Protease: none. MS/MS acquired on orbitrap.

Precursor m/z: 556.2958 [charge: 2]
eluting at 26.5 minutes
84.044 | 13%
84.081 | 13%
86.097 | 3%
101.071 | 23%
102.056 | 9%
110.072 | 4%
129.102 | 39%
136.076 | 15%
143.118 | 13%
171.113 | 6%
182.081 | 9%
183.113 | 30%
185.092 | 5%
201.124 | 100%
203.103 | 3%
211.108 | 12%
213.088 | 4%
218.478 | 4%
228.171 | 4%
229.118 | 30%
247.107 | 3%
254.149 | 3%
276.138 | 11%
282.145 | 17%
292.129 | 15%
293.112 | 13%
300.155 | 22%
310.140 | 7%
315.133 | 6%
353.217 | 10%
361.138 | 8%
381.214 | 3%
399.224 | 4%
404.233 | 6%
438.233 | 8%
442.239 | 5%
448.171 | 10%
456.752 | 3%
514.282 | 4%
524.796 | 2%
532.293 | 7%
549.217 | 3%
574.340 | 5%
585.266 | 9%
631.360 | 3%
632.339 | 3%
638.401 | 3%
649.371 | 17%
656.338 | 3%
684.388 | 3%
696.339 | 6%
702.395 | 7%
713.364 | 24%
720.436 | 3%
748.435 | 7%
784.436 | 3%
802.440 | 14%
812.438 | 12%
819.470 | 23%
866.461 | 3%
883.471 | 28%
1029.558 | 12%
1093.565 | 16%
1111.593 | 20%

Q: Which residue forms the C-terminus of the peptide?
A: Tyrosine (Y)

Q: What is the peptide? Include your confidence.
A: EVAVKM(ox)KQY - 99%

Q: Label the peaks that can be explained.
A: [(84.044, "immonium E-H2O"), (84.081, "immonium K-NH3"), (101.071, "immonium Q"), (102.056, "a1"), (136.076, "immonium Y"), (143.118, "int VA-CO"), (171.113, "int VA"), (182.081, "y1"), (201.124, "a2"), (211.108, "b2-H2O"), (228.171, "int VK"), (229.118, "b2"), (276.138, "int KM(ox)"), (282.145, "b3-H2O"), (292.129, "y2-H2O"), (293.112, "y2-NH3"), (300.155, "b3"), (310.140, "y2"), (381.214, "b4-H2O"), (399.224, "b4"), (404.233, "int KM(ox)K"), (438.233, "y3"), (442.239, "y7++"), (456.752, "b8-H2O++"), (532.293, "int KM(ox)KQ"), (585.266, "y4"), (656.338, "b6-H2O"), (696.339, "y5-NH3"), (713.364, "y5"), (748.435, "y6-CH4SO"), (784.436, "b7-H2O"), (812.438, "y6"), (819.470, "y7-CH4SO"), (883.471, "y7")]

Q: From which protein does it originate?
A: DNA-dependent protein kinase catalytic subunit (PRKDC, P78527), residues 713 to 721.

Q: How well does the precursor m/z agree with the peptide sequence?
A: We calculate m/z 556.2944, so the error is +2.4 ppm.

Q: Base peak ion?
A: m/z 201.124 represents a2, namely the first 2 residues (EV), charge 1+, minus CO.

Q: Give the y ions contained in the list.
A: y1, y2, y3, y4, y5, y6 and y7.